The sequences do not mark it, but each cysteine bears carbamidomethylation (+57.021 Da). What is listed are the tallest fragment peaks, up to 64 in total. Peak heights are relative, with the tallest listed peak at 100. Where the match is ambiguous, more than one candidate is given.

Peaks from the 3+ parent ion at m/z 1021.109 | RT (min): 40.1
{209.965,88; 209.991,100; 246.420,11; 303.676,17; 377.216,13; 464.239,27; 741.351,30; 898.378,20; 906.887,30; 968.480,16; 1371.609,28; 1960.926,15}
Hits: {"MQNNDFEQELPTNEGGDSSNINYSTTR": "60%", "anything else": "40%"}
Precursor neutral mass: 3060.305 Da
Peak identities:
  377.216 y(3)
  464.239 y(4)
  741.351 y(6)
  898.378 y(17)-NH3++
  906.887 y(17)++
  968.480 y(8)
  1371.609 y(13)

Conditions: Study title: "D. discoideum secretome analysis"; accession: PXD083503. The sample derives from Dictyostelium discoideum. Experimental condition: material: culture supernatant (secretome); treatment: starvation; time: 6 h; medium: phosphate buffer-sorbitol with 100 µM CaCl2. Digestion enzyme: trypsin. Which instrument? Q Exactive.